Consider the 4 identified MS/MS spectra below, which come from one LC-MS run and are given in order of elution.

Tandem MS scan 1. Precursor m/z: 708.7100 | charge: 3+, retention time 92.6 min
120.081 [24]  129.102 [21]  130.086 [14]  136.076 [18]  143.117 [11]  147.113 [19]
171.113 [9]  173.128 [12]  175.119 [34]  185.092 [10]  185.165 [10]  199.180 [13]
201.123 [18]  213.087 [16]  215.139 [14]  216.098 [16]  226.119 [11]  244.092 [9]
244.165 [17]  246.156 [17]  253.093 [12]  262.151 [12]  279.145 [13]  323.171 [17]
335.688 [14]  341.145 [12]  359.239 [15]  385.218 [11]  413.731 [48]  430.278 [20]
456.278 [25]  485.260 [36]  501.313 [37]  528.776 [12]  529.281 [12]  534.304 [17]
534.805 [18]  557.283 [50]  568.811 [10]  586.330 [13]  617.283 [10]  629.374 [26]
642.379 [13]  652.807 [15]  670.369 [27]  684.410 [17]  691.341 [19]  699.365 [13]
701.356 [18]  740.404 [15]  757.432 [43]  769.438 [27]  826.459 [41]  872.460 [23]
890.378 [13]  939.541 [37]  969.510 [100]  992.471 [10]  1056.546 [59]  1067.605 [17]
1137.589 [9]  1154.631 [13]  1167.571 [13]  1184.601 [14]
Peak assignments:
y1 +R 175.119
y2 +A 246.156
y3 +L 359.239
y4 +A 430.278
y5 +A 501.313
y6 +Q 629.374
y7 +Q 757.432
y8 +D 872.460
y9 +P 969.510
y9^2 485.260
y10 +S 1056.546
y10^2 528.776
y11 +Q 1184.601
b3 +PPQ 323.171
b5 +PH 557.283
b5^2 279.145
b6 +I 670.369
b6^2 335.688
b7 +V 769.438
b7^2 385.218
b8 +G 826.459
b8^2 413.731
b9 +I 939.541
b10 +Q 1067.605
b10^2 534.304
b11 +S 1154.631
y7-NH3 740.404
y11-NH3 1167.571
b11-H2O^2 568.811
int. GI-CO 143.117
int. GI 171.113
int. SP 185.092
int. PD 213.087
int. QS 216.098
int. PQ 226.119
int. DQ 244.092
int. PDQ 341.145
y10^2 13C 529.281
b10^2 13C 534.805
Possible peptides:
1) PPQPHIVGIQSPDQQAALAR with an M+1 precursor - 90%
Calculated mass: 2122.1283 Da
Bond coverage: 16 of 19
From protein: Evolutionarily conserved signaling intermediate in Toll pathway, mitochondrial (ECSIT, Q9BQ95)
Observed mass: 2123.108 Da (M+1 peak)

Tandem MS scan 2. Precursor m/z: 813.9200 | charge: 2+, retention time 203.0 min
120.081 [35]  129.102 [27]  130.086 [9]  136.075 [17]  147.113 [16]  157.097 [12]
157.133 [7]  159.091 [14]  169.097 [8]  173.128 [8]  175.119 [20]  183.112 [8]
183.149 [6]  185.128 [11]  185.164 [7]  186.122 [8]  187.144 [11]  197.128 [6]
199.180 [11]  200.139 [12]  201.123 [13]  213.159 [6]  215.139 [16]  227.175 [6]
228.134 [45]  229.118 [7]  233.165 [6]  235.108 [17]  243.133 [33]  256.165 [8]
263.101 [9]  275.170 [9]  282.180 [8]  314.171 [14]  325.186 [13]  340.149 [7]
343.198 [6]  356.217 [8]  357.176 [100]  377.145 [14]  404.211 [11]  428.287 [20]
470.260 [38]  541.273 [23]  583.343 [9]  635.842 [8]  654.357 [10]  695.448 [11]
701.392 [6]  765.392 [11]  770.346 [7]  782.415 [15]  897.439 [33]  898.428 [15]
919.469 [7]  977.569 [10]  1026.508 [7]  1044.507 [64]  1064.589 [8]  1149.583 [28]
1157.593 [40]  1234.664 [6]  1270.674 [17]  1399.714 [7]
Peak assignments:
y1 +K 147.113
y3 +GA 275.170
y4 +E 404.211
y5 +H 541.273
y6 +L 654.357
y7 +Q 782.415
y8 +D 897.439
y9 +F 1044.507
y10 +L 1157.593
y11 +L 1270.674
y11^2 635.842
y12 +E 1399.714
b2 +(carb)-AL 228.134
b3 +E 357.176
b4 +L 470.260
b5 +L 583.343
y1-H2O 129.102
y1-NH3 130.086
y2-NH3 201.123
y7-NH3 765.392
y9-H2O 1026.508
a2 200.139
int. LL-CO 199.180
int. LE-CO 215.139
int. LL 227.175
int. FD-CO 235.108
int. LE 243.133
int. FD 263.101
int. LEL 356.217
imm F 120.081
Possible peptides:
1) (carb)-ALELLFDQLHEGAK - 90%
Calculated mass: 1625.8413 Da
Bond coverage: 11 of 13
From protein: Protein-L-isoaspartate(D-aspartate) O-methyltransferase (PCMT1, P22061)
Observed mass: 1625.825 Da

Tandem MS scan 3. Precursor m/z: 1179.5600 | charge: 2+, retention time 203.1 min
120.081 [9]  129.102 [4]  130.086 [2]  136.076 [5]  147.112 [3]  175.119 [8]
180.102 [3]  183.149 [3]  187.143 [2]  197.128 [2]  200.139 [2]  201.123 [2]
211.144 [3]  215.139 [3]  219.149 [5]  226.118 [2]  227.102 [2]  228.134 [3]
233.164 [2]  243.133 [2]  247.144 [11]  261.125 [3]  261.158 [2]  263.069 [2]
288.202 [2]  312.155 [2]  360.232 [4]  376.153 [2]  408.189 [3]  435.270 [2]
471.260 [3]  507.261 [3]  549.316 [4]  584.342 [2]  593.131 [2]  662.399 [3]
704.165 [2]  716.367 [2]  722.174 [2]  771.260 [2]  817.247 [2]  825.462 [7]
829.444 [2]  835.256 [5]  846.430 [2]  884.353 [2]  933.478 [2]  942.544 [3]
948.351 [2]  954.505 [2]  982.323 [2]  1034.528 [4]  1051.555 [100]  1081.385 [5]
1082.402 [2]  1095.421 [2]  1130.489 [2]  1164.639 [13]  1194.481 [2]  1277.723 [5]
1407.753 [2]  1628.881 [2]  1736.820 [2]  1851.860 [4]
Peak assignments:
y1 +R 175.119
y2 +I 288.202
y3 +F 435.270
y4 +N 549.316
y5 +L 662.399
y6 +Y 825.462
y7 +E 954.505
y8 +P 1051.555
y9 +I 1164.639
y10 +L 1277.723
b8 1081.385
b9 +L 1194.481
y8-NH3 1034.528
int. IP-CO 183.149
int. LN-CO 200.139
int. IP 211.144
int. EL-CO 215.139
int. PE 227.102
int. LN 228.134
int. FI-CO 233.164
int. EL 243.133
int. FI 261.158
imm F 120.081
imm Y 136.076
Possible peptides:
1) (ac)-FIMDNC(cam)EELIPEYLNFIR - 99%
Calculated mass: 2357.1072 Da
Bond coverage: 10 of 17
From protein: Heat shock protein HSP 90-alpha (HSP90AA1, P07900)
Observed mass: 2357.105 Da

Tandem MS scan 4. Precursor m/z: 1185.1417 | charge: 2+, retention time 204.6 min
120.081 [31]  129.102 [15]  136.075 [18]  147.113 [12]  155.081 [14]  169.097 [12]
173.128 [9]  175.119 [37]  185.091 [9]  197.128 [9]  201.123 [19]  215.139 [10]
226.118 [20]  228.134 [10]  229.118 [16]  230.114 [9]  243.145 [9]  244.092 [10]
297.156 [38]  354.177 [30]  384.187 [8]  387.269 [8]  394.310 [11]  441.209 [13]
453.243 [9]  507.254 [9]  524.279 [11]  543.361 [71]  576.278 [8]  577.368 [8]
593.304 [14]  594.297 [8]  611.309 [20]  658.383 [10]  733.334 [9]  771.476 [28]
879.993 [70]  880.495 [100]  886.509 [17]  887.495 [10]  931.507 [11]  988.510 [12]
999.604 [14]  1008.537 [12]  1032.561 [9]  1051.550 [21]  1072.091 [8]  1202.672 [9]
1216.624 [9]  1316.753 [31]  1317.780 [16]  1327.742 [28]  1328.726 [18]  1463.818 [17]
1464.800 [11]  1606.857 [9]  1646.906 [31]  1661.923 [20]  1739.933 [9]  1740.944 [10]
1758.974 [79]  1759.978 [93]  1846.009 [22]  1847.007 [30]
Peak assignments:
y1 +R 175.119
y3 +LV 387.269
y5 +GV 543.361
y6 +D 658.383
y7 +I 771.476
y8 +D 886.509
y12 1316.753
y13 +F 1463.818
y15 +PT 1661.923
y16 +P 1758.974
y16^2 879.993
y17 +S 1846.009
b3 +AVG 228.134
b6 +PAQ 524.279
b7 +S 611.309
y16-H2O 1740.944
b6-NH3 507.254
b7-H2O 593.304
int. GP 155.081
int. PA 169.097
int. SP 185.091
int. LD-CO 201.123
int. GPA 226.118
int. LD 229.118
int. PAQ 297.156
int. GPAQ 354.177
int. PAQS 384.187
imm F 120.081
y16^2 13C 880.495
y16 13C 1759.978
y17 13C 1847.007
Possible peptides:
1) AVGPAQSPPTFGFLLDIDGVLVR - 99%
Calculated mass: 2368.2791 Da
Bond coverage: 12 of 22
From protein: Haloacid dehalogenase-like hydrolase domain-containing 5 (HDHD5, Q9BXW7)
Observed mass: 2368.269 Da

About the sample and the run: Biological source: Homo sapiens. Experimental condition: run type: fraction series; strain: HEK293; material: cells; dose: 250 µg peptide; fraction: 02. For these spectra the fragmentation method was HCD.